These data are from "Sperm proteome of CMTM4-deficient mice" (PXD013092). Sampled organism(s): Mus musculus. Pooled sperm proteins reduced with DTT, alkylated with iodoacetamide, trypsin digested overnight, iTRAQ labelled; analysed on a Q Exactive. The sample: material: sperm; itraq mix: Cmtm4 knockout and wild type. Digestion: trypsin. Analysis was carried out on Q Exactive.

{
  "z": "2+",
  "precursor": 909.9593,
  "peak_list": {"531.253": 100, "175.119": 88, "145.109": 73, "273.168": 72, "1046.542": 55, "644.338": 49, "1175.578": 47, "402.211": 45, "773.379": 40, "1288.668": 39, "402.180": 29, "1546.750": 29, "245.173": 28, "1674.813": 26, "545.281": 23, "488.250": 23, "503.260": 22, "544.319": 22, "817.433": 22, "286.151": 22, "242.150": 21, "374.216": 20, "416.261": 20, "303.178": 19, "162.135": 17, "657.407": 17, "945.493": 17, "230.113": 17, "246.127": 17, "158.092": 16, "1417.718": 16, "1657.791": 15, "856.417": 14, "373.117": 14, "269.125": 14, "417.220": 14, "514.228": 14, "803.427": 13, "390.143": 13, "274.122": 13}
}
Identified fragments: [(175.119, "y1"), (303.178, "y2"), (416.261, "y3"), (544.319, "y4"), (657.407, "y5"), (817.433, "y6"), (945.493, "y7"), (1046.542, "y8"), (1175.578, "y9"), (1288.668, "y10"), (1417.718, "y11"), (1546.750, "y12"), (273.168, "b1"), (402.211, "b2"), (531.253, "b3"), (644.338, "b4"), (773.379, "b5"), (158.092, "y1-NH3"), (286.151, "y2-NH3"), (514.228, "b3-NH3"), (856.417, "b6-H2O"), (245.173, "a1"), (374.216, "a2"), (503.260, "a3"), (230.113, "int(TQ)"), (242.150, "int(IQ)"), (246.127, "int(C[Carbamidomethyl]I-CO)"), (274.122, "int(C[Carbamidomethyl]I)"), (390.143, "int(TQC[Carbamidomethyl])"), (402.180, "int(QC[Carbamidomethyl]I)"), (145.109, "whole tag")]
Ranking: {"[iTRAQ4plex]-QEELETQC[Carbamidomethyl]IQLQR": 0.99}
Mods: an iTRAQ 4-plex tag on the N-terminus and carbamidomethylation on C8 | Molecular formula: C72[13C]3H127N22[15N]O27S | Monoisotopic mass: 1817.9063 Da | Precursor error: -1.3 ppm | Bond coverage: 12 of 12 | Source protein: UBX domain-containing protein 11 (Ubxn11, Q9D572) | Precursor neutral mass: 1817.904 Da | Residues whose order the peaks leave open: none